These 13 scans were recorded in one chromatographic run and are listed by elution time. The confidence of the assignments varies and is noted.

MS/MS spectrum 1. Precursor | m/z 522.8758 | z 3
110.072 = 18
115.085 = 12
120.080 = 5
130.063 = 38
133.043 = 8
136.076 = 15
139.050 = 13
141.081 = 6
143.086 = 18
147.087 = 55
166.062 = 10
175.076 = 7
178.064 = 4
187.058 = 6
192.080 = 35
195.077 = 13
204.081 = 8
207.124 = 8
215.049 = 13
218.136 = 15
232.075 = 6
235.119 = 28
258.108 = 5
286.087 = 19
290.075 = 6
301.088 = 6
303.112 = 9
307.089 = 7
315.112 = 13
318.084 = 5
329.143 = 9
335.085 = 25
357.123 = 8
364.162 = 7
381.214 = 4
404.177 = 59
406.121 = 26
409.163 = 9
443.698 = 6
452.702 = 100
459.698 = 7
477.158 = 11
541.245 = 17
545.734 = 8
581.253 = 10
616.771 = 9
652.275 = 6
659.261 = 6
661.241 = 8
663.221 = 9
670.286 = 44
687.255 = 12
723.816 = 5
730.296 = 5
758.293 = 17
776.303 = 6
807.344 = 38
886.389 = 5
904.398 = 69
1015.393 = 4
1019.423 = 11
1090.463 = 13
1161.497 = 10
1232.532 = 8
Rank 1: C[Propionamide]C[Carbamidomethyl]AAADPHEC[Carbamidomethyl]YAK
Estimated probability: 90%
Chemical formula: C63H95N19O22S3; Intensity explained: 64%
Matched peaks: 110.072: immonium H; 133.043: immonium C(cam); 136.076: immonium Y; 204.081: internal C[Carbamidomethyl]A-CO; 207.124: internal PH-CO; 232.075: internal C[Carbamidomethyl]A; 235.119: internal PH; 258.108: internal AAD; 303.112: internal C[Carbamidomethyl]AA; 307.089: a2; 329.143: internal AAAD; 335.085: b2; 364.162: internal PHE; 381.214: y3; 404.177: y6²⁺; 406.121: b3; 443.698: y7-H2O²⁺; 452.702: y7²⁺; 477.158: b4; 541.245: y4; 545.734: y9²⁺; 581.253: y10²⁺; 616.771: y11²⁺; 652.275: y5-H2O; 663.221: b6; 670.286: y5; 687.255: internal PHEC[Carbamidomethyl]Y; 758.293: internal PHEC[Carbamidomethyl]YA; 807.344: y6; 886.389: y7-H2O; 904.398: y7; 1019.423: y8; 1090.463: y9; 1161.497: y10; 1232.532: y11

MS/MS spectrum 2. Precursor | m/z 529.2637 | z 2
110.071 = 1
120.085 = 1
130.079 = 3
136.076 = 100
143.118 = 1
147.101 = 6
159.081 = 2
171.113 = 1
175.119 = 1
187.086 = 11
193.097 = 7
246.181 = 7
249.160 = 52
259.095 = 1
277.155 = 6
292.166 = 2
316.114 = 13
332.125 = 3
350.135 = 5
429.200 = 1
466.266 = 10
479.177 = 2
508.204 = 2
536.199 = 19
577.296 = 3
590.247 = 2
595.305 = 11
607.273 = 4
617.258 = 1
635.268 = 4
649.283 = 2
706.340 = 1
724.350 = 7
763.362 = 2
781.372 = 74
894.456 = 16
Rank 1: YLGEE[Carbamidomethyl]YVK
Estimated probability: 60%
Matched peaks: 136.076: immonium Y; 143.118: internal LG-CO; 171.113: internal LG; 246.181: y2; 249.160: a2; 277.155: b2; 316.114: internal EE[Carbamidomethyl]; 332.125: internal E[Carbamidomethyl]Y-H2O; 350.135: internal E[Carbamidomethyl]Y; 479.177: internal EE[Carbamidomethyl]Y; 536.199: internal GEE[Carbamidomethyl]Y; 577.296: y4-H2O; 595.305: y4; 649.283: b5; 706.340: y5-H2O; 724.350: y5; 763.362: y6-H2O; 781.372: y6; 894.456: y7

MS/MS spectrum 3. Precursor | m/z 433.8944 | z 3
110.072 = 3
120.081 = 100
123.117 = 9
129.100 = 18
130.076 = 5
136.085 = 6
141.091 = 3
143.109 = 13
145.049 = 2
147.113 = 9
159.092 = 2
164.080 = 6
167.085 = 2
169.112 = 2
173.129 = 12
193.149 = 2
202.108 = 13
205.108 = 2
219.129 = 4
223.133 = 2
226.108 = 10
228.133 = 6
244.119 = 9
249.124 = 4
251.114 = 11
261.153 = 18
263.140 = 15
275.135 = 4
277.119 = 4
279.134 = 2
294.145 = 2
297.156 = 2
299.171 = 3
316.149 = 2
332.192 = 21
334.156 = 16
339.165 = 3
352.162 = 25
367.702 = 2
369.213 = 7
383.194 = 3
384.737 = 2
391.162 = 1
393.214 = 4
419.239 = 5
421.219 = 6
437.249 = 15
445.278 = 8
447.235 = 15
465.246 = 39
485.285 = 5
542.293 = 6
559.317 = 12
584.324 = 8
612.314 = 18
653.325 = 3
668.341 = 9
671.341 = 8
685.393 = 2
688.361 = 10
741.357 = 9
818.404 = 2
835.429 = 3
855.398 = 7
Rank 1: [Delta:H(2)C(2)]-HSTIFENLANK
Estimated probability: 90%
Intensity explained: 66%
Matched peaks: 110.072: immonium H; 120.081: immonium F; 129.100: y1-H2O; 136.085: a1; 147.113: y1; 164.080: b1; 228.133: internal NL; 249.124: internal FE-CO; 251.114: b2; 261.153: y2; 277.119: internal FE; 299.171: internal NLA; 332.192: y3; 352.162: b3; 391.162: internal FEN; 437.249: a4; 445.278: y4; 447.235: b4-H2O; 465.246: b4; 542.293: y5-NH3; 559.317: y5; 612.314: b5; 671.341: y6-NH3; 688.361: y6; 741.357: b6; 818.404: y7-NH3; 835.429: y7; 855.398: b7

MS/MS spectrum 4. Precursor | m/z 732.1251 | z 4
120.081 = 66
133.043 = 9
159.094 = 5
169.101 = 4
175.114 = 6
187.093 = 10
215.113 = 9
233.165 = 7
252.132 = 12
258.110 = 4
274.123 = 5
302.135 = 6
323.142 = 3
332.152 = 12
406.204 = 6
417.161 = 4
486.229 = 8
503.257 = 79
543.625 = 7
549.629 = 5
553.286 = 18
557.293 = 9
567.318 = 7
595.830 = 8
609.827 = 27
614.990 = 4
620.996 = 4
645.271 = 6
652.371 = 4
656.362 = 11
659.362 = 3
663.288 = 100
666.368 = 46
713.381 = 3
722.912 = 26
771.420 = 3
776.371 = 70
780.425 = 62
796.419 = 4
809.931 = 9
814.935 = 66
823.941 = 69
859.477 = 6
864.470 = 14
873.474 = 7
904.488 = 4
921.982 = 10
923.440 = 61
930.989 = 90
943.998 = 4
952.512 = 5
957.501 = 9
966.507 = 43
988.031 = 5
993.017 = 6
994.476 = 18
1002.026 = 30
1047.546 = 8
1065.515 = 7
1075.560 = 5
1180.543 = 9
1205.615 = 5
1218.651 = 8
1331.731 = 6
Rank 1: LEK[Carbamidomethyl]EVGTPHGIILDSVDAAFIC[Carbamidomethyl]PGSSR
Estimated probability: 45%
Not ruled out: LE[Carbamidomethyl]KEVGTPHGIILDSVDAAFIC[Carbamidomethyl]PGSSR - 10%; LEKE[Carbamidomethyl]VGTPHGIILDSVDAAFIC[Carbamidomethyl]PGSSR - 10%
These differ only in where the modification sits.
Matched peaks for the leading candidate: 120.081: immonium F; 133.043: immonium C(cam); 252.132: y5²⁺; 258.110: internal DAA; 274.123: internal IC[Carbamidomethyl]; 302.135: internal DSV; 323.142: y6-H2O²⁺; 332.152: y6²⁺; 406.204: y4; 417.161: internal DSVD; 486.229: y5-NH3; 503.257: y5; 549.629: b15³⁺; 553.286: b10²⁺; 557.293: b4; 609.827: b11²⁺; 620.996: b17³⁺; 645.271: y6-H2O; 656.362: b5; 663.288: y6; 666.368: b12²⁺; 713.381: b6; 722.912: b13²⁺; 771.420: b14-H2O²⁺; 776.371: y7; 780.425: b14²⁺; 796.419: b7-H2O; 814.935: b15-H2O²⁺; 823.941: b15²⁺; 864.470: b16-H2O²⁺; 873.474: b16²⁺; 921.982: b17-H2O²⁺; 923.440: y8; 930.989: b17²⁺; 957.501: b18-H2O²⁺; 966.507: b18²⁺; 993.017: b19-H2O²⁺; 994.476: y9; 1002.026: b19²⁺; 1065.515: y10; 1075.560: b20²⁺; 1180.543: y11; 1218.651: b11; 1331.731: b12

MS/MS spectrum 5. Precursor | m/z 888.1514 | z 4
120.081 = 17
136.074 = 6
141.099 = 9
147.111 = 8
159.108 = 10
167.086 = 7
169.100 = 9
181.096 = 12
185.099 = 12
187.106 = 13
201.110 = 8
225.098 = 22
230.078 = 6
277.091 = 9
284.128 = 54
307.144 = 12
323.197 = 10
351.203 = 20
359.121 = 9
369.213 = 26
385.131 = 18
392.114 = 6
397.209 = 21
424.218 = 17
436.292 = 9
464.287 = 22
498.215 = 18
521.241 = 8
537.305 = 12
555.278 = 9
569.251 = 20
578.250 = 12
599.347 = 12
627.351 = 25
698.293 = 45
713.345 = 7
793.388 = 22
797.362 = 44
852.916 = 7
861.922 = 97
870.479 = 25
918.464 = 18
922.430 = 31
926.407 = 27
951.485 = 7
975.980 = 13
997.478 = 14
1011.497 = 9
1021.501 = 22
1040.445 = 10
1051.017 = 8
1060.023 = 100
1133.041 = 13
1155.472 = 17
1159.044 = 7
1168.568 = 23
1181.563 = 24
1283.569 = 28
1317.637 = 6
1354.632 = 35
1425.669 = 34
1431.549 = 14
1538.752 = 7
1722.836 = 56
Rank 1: SHC[Carbamidomethyl]IAEVENDEM[Oxidation]PADLPSLAADFVESK[Carbamidomethyl]DVC[Carbamidomethyl]K
Estimated probability: 70%
Matched peaks: 120.081: immonium F; 147.111: y1; 225.098: b2; 230.078: internal ND; 307.144: y2; 359.121: internal END; 369.213: internal PSLA; 385.131: b3; 392.114: internal DEM[Oxidation]; 397.209: internal PADL; 498.215: b4; 521.241: y4; 555.278: internal PSLAAD; 569.251: b5; 698.293: b6; 793.388: y6; 797.362: b7; 852.916: y15-H2O²⁺; 861.922: y15²⁺; 918.464: y16²⁺; 922.430: y7; 926.407: b8; 975.980: y17²⁺; 1011.497: y18²⁺; 1021.501: y8; 1040.445: b9; 1051.017: y19-H2O²⁺; 1060.023: y19²⁺; 1155.472: b10; 1168.568: y9; 1354.632: y11; 1425.669: y12; 1431.549: b12; 1538.752: y13; 1722.836: y15

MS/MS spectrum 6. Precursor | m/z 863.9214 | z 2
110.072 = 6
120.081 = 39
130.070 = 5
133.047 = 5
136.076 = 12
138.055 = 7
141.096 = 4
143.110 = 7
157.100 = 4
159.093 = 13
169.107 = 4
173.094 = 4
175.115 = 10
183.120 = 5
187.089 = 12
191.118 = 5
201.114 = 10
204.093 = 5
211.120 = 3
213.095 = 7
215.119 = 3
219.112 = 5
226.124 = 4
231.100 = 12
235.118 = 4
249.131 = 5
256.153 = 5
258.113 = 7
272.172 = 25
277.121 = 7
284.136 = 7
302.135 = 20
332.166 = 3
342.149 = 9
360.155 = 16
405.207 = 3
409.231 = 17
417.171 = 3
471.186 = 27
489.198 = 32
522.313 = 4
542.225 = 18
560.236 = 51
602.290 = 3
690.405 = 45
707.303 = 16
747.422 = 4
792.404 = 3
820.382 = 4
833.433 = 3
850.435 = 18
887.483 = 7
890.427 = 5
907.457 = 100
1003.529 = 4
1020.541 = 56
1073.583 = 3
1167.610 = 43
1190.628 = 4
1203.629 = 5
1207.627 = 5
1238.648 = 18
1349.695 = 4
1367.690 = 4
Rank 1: EFT[Dehydrated]EAFLGC[Carbamidomethyl]PAIHPR
Estimated probability: 80%
Not ruled out: E[Dehydrated]FTEAFLGC[Carbamidomethyl]PAIHPR - 10%
These differ only in where the modification sits.
Matched peaks for the leading candidate: 110.072: immonium H; 120.081: immonium F; 191.118: internal AF-CO; 219.112: internal AF; 235.118: internal HP; 272.172: y2; 277.121: b2; 360.155: b3; 409.231: y3; 471.186: b4-H2O; 489.198: b4; 522.313: y4; 542.225: b5-H2O; 560.236: b5; 690.405: y6; 707.303: b6; 820.382: b7; 850.435: y7; 890.427: y8-NH3; 907.457: y8; 1020.541: y9; 1167.610: y10; 1238.648: y11; 1367.690: y12

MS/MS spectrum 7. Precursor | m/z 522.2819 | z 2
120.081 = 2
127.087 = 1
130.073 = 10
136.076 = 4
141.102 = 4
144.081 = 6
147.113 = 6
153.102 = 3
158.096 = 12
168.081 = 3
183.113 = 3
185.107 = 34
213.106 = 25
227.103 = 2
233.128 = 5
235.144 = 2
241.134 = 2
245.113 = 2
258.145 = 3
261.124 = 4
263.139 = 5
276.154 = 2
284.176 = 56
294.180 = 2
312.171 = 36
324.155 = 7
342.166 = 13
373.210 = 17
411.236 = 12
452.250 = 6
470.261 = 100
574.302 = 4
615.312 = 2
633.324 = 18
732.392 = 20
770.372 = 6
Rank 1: [Delta:H(2)C(2)]-VWVYPPEK
Estimated probability: 90%
Intensity explained: 71%
Matched peaks: 136.076: immonium Y; 147.113: y1; 227.103: internal PE; 233.128: internal YP-CO; 235.144: internal VY-CO; 258.145: y2-H2O; 261.124: internal YP; 263.139: internal VY; 276.154: y2; 284.176: a2; 312.171: b2; 324.155: internal PPE; 373.210: y3; 411.236: b3; 452.250: y4-H2O; 470.261: y4; 574.302: b4; 615.312: y5-H2O; 633.324: y5; 732.392: y6

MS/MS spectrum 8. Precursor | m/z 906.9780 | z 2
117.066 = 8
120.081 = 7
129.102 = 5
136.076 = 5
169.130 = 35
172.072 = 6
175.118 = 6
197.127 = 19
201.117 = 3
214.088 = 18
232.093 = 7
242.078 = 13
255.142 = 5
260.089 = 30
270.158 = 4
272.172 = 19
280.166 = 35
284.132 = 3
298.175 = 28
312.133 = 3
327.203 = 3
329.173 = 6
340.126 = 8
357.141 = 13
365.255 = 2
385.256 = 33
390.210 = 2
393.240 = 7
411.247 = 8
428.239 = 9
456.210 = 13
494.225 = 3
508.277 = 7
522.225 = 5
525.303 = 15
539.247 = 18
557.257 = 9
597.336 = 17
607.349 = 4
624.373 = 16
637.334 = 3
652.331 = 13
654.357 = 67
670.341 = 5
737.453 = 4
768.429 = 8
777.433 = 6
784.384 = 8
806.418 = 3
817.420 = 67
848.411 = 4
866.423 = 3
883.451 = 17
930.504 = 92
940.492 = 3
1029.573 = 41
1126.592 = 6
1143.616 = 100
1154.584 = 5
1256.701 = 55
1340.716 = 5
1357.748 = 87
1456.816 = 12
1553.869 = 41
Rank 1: [Carbamidomethyl]-SDPVTLNVLYGPDLPR
Estimated probability: 65%
Not ruled out: SD[Carbamidomethyl]PVTLNVLYGPDLPR - 10%
These differ only in where the modification sits.
Matched peaks for the leading candidate: 117.066: a1; 136.076: immonium Y; 175.118: y1; 197.127: internal PV; 232.093: a2; 242.078: b2-H2O; 260.089: b2; 272.172: y2; 280.166: internal PVT-H2O; 298.175: internal PVT; 327.203: internal LNV; 357.141: b3; 385.256: y3; 456.210: b4; 525.303: internal PVTLN; 539.247: b5-H2O; 557.257: b5; 597.336: y5; 624.373: internal PVTLNV; 637.334: y6-NH3; 652.331: b6-H2O; 654.357: y6; 670.341: b6; 768.429: y14-H2O²⁺; 777.433: y14²⁺; 784.384: b7; 817.420: y7; 866.423: b8-NH3; 883.451: b8; 930.504: y8; 1029.573: y9; 1126.592: y10-NH3; 1143.616: y10; 1256.701: y11; 1340.716: y12-NH3; 1357.748: y12; 1456.816: y13; 1553.869: y14

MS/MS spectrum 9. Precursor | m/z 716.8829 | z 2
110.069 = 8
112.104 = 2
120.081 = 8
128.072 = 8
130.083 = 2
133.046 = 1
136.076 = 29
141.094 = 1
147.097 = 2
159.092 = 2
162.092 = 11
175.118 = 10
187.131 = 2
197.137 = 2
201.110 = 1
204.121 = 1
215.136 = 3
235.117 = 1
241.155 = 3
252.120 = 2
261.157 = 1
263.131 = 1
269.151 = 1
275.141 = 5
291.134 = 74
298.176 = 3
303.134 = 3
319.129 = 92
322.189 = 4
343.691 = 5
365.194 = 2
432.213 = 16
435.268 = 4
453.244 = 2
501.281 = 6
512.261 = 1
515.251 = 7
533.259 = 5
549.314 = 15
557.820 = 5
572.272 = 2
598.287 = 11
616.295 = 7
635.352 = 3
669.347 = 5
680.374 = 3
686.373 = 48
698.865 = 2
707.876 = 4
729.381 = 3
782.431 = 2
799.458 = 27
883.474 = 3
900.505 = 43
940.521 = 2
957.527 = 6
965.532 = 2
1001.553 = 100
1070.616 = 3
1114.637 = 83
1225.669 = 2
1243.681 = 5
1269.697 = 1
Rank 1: [Delta:H(2)C(2)]-YEITTIHNLFR
Estimated probability: 85%
Intensity explained: 87%
Matched peaks: 120.081: immonium F; 136.076: immonium Y; 162.092: a1; 175.118: y1; 291.134: a2; 319.129: b2; 322.189: y2; 343.691: y5²⁺; 365.194: internal IHN; 432.213: b3; 435.268: y3; 453.244: internal TTIH; 501.281: y8²⁺; 512.261: internal HNLF; 515.251: b4-H2O; 533.259: b4; 549.314: y4; 557.820: y9²⁺; 616.295: b5-H2O; 669.347: y5-NH3; 686.373: y5; 707.876: precursor-H2O²⁺; 729.381: b6-H2O; 782.431: y6-NH3; 799.458: y6; 883.474: y7-NH3; 900.505: y7; 1001.553: y8; 1114.637: y9; 1225.669: y10-H2O; 1243.681: y10

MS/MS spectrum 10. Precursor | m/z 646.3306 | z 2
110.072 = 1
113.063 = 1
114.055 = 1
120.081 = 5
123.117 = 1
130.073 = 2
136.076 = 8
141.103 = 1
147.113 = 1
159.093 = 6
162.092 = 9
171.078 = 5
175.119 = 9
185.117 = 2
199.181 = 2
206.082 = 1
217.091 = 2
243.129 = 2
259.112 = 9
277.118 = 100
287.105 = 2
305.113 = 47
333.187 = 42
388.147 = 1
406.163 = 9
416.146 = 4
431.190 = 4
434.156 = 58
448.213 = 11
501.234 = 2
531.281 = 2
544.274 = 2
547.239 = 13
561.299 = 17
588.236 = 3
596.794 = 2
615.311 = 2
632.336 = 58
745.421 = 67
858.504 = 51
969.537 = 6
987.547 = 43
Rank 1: not identified

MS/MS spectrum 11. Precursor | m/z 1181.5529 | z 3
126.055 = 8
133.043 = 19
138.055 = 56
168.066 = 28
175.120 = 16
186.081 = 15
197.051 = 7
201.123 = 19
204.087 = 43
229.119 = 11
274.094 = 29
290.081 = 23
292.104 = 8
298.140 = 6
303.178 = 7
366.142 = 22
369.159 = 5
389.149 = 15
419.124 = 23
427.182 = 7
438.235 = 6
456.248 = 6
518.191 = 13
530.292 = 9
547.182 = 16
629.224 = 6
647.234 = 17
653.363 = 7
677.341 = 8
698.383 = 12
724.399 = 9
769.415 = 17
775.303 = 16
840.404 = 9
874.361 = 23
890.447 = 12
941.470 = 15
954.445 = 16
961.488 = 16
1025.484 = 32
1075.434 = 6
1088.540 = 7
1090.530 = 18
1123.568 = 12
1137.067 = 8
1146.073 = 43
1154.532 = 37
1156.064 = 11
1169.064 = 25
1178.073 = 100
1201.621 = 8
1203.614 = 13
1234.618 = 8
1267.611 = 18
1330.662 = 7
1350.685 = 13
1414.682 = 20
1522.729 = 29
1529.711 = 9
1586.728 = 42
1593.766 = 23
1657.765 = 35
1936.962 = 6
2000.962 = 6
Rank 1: DIC[Carbamidomethyl]EEQVNSLPGSITK[Glutaryl]AGDFLEANYM[Oxidation]NLQR
Estimated probability: 85%
Chemical formula: C150H236N40O55S2; Intensity explained: 67%
Matched peaks: 133.043: immonium C(cam); 175.120: y1; 201.123: a2; 229.119: b2; 290.081: internal C[Carbamidomethyl]E; 303.178: y2; 389.149: b3; 419.124: internal C[Carbamidomethyl]EE; 456.248: internal PGSIT; 518.191: b4; 547.182: internal C[Carbamidomethyl]EEQ; 629.224: b5-H2O; 647.234: b5; 677.341: y5; 775.303: b6; 840.404: y6; 874.361: b7; 890.447: y7-CH4SO; 954.445: y7; 961.488: y8-CH4SO; 1025.484: y8; 1075.434: b9; 1090.530: y9-CH4SO; 1146.073: y20-CH4SO²⁺; 1154.532: y9; 1169.064: y20-H2O²⁺; 1178.073: y20²⁺; 1203.614: y10-CH4SO; 1234.618: y21²⁺; 1267.611: y10; 1350.685: y11-CH4SO; 1414.682: y11; 1522.729: y13-CH4SO; 1529.711: y12; 1586.728: y13; 1593.766: y14-CH4SO; 1657.765: y14; 2000.962: y16

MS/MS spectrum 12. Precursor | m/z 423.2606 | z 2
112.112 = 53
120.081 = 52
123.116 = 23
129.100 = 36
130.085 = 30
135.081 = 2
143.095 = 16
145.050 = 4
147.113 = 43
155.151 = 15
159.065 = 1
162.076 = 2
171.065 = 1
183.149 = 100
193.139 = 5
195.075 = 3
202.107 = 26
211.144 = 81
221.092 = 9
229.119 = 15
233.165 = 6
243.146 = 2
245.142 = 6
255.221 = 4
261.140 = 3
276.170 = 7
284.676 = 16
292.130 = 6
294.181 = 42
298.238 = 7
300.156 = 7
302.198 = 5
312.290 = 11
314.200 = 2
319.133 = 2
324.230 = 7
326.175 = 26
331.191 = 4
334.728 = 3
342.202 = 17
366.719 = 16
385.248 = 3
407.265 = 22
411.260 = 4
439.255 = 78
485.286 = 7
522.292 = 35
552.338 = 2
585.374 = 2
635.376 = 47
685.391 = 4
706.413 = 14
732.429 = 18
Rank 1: [Delta:H(2)C(2)]-IAIDLFK
Estimated probability: 85%
Intensity explained: 73%
Matched peaks: 112.112: a1; 120.081: immonium F; 129.100: y1-H2O; 130.085: y1-NH3; 147.113: y1; 183.149: a2; 211.144: b2; 229.119: internal ID; 276.170: y2-H2O; 294.181: y2; 300.156: internal AID; 324.230: b3; 342.202: internal IDL; 407.265: y3; 411.260: a4; 439.255: b4; 522.292: y4; 552.338: b5; 635.376: y5; 706.413: y6

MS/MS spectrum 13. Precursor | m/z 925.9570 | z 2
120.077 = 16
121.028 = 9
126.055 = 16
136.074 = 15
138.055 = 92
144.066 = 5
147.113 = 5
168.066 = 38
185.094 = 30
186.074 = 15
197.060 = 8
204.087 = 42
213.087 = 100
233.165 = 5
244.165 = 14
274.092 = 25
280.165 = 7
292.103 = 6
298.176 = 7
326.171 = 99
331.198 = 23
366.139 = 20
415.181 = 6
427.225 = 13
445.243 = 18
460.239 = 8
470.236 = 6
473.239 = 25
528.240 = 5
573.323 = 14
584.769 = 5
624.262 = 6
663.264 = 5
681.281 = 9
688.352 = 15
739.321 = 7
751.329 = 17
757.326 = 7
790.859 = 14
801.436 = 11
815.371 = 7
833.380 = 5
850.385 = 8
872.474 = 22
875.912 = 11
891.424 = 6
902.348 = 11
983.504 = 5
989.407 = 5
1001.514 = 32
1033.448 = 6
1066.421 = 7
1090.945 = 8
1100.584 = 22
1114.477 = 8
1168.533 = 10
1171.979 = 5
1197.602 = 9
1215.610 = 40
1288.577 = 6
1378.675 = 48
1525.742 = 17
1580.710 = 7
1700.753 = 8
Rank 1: [Delta:H(2)C(2)]-ADLFYDVEALDLESPK
Estimated probability: 85%
Intensity explained: 55%
Matched peaks: 136.074: immonium Y; 147.113: y1; 185.094: a2; 213.087: b2; 244.165: y2; 298.176: a3; 326.171: b3; 331.198: y3; 415.181: internal DVEA; 445.243: a4; 460.239: y4; 473.239: b4; 573.323: y5; 688.352: y6; 751.329: b6; 801.436: y7; 872.474: y8; 983.504: y9-H2O; 1001.514: y9; 1100.584: y10; 1197.602: y11-H2O; 1215.610: y11; 1378.675: y12; 1525.742: y13

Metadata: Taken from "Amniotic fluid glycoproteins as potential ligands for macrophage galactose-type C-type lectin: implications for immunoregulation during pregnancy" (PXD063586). Organism: Homo sapiens. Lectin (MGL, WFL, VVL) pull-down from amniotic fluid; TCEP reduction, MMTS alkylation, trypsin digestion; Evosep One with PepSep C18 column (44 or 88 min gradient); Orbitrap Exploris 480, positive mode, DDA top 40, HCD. For digestion, trypsin was used. Instrument used: Orbitrap Exploris 480.